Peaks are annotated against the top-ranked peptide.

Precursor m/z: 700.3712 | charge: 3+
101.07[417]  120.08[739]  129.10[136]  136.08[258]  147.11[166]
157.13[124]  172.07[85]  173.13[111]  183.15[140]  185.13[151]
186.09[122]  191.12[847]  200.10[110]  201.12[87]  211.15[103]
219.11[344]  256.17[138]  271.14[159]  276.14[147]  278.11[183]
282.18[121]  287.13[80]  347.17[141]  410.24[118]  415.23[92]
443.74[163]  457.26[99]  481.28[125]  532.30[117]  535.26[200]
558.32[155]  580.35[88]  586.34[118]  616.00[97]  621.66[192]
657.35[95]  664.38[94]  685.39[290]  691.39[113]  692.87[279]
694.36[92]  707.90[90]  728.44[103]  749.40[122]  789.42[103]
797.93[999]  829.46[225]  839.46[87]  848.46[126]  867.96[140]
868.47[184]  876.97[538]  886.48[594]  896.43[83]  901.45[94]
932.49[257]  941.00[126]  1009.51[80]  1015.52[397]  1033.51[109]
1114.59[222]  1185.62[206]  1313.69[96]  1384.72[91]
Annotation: 147.11 = y1, 829.46 = y7, 415.23 = y7^2, 886.48 = y8, 443.74 = y8^2, 1015.52 = y9, 1114.59 = y10, 1185.62 = y11, 1313.69 = y12, 657.35 = y12^2, 1384.72 = y13, 692.87 = y13^2, 749.40 = y14^2, 797.93 = y15^2, 848.46 = y16^2, 876.97 = y17^2, 941.00 = y18^2, 219.11 = b2, 347.17 = b3, 129.10 = y1-H2O, 868.47 = y8-H2O, 789.42 = y15-NH3^2, 867.96 = y17-H2O^2, 932.49 = y18-NH3^2, 191.12 = a2, 157.13 = int(LA-CO), 183.15 = int(PL-CO), 185.13 = int(LA), 186.09 = int(QG), 200.10 = int(AQ), 211.15 = int(PL), 271.14 = int(AQA), 276.14 = int(FQ), 282.18 = int(PLA), 287.13 = int(QGT), 410.24 = int(PLAQ), 481.28 = int(PLAQA), 580.35 = int(PLAQAV), 101.07 = imm. Q, 120.08 = imm. F
Ranked matches:
  AFQGTPLAQAVEGPSENVRK, 99%
Modified residues: none; Elemental formula: C91H147N27O30; Monoisotopic mass: 2098.0807 Da; Mass error: +5.3 ppm; Explained intensity: 75%; Bond coverage: 13 of 19; Protein match: Cytochrome b-c1 complex subunit 1, mitochondrial (UQCRC1, P31930); Protein positions: 191-210; Neutral mass: 2098.092 Da; Residues the ladder does not order: A1-F2, P14-R19

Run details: Sample origin: Homo sapiens. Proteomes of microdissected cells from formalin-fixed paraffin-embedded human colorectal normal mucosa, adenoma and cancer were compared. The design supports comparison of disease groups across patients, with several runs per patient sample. Conditions of this sample: material: colorectal tissue, microdissected cells (FFPE); clinical group: cancer. How were the ions fragmented? By HCD.